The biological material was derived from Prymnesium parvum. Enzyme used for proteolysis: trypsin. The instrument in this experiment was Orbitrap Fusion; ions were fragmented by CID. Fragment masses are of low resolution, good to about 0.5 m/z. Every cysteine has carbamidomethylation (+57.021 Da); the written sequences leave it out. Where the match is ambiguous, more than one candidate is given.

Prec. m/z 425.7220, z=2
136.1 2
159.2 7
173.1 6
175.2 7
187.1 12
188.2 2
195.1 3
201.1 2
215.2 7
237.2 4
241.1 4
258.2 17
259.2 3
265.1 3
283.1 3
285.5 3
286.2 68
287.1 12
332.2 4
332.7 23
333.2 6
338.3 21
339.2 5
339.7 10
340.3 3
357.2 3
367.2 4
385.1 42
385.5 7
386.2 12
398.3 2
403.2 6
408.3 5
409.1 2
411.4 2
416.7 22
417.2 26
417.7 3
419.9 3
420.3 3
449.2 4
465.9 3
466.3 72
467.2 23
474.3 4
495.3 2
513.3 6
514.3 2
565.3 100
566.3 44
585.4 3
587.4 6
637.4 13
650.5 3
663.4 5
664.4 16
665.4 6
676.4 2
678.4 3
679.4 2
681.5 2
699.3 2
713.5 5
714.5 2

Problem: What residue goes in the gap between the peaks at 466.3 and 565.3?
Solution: Gap 99.0: valine (V), residue mass 99.1.

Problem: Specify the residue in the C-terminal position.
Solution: Arginine [R].

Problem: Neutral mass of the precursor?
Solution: Taking the proton mass 1.00728 off the m/z and then multiplying by 2 gives 849.429 Da.

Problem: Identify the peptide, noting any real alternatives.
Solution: DGLVQYR 0.99

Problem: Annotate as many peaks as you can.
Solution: [(136.1, "immonium Y"), (173.1, "b2"), (175.2, "y1"), (258.2, "a3"), (286.2, "b3"), (338.3, "y2"), (339.7, "y5^2"), (367.2, "b4-H2O"), (385.1, "b4"), (416.7, "precursor-H2O^2"), (449.2, "y3-NH3"), (466.3, "y3"), (467.2, "y3 13C"), (495.3, "b5-H2O"), (513.3, "b5"), (514.3, "b5 13C"), (565.3, "y4"), (566.3, "y4 13C"), (676.4, "b6"), (678.4, "y5")]

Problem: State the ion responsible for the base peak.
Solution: The ion at m/z 565.3 is y4, corresponding to the last 4 residues (VQYR), charge 1+.

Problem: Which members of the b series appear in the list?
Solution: b2, b3, b4, b5 and b6.

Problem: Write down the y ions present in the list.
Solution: y1, y2, y3, y4 and y5.

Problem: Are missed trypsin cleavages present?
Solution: Zero.